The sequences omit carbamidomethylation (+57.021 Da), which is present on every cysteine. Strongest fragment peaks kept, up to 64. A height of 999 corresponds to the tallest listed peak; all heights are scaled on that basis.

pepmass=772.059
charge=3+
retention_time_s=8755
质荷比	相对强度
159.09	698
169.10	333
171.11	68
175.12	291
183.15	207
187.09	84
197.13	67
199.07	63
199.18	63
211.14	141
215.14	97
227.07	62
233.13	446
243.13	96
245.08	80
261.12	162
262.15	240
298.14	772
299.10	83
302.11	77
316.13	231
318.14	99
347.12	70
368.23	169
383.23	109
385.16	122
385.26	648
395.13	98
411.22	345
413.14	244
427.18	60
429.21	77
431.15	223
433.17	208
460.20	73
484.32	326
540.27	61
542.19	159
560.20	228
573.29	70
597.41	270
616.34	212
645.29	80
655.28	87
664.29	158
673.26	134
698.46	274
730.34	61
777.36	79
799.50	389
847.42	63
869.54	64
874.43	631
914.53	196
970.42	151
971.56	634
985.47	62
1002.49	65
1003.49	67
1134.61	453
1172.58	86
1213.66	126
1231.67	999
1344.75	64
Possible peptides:
1. EDWELPAELPYGDTTLVPLR, 0.99
Mods: none | Molecular formula: C106H160N24O34 | Calculated mass: 2313.1529 Da | Organism: Cupriavidus metallidurans | Precursor neutral mass: 2313.155 Da | Order taken from the database: E1-D2, L5-E8, P18-L19
Ions assigned: 159.09 immonium W, 169.10 internal PA, 175.12 y(1), 183.15 internal LP-CO, 197.13 internal VP, 211.14 internal LP, 215.14 internal TL, 227.07 b(2)-H2O, 233.13 internal PY-CO, 243.13 internal EL, 245.08 b(2), 261.12 internal PY, 298.14 internal PAE, 302.11 internal DW, 316.13 internal WE, 318.14 internal PYG, 368.23 y(3)-NH3, 385.26 y(3), 411.22 internal ELPA, 413.14 b(3)-H2O, 429.21 internal WEL, 431.15 b(3), 433.17 internal PYGD, 484.32 y(4), 542.19 b(4)-H2O, 560.20 b(4), 597.41 y(5), 616.34 y(11)(2+), 655.28 b(5)-H2O, 698.46 y(6), 799.50 y(7), 914.53 y(8), 970.42 b(8), 971.56 y(9), 1134.61 y(10), 1213.66 y(11)-H2O, 1231.67 y(11), 1344.75 y(12)
Probable co-eluting peptide: LLCWIVEQVGLQPLSAEDSR, 3+, precursor 771.74. Ions: 262.15 y(2), 573.29 b(4), 664.29 y(6), 874.43 y(8), 1002.49 y(9)

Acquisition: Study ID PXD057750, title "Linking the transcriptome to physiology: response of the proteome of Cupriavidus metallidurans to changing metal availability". The sample was sourced from Cupriavidus metallidurans CH34. Conditions of this sample: medium: Tris-buffered mineral salt medium with sodium gluconate. Protein digestion was performed with trypsin. Fragmentation was carried out by HCD, with Orbitrap Exploris 480 as the instrument.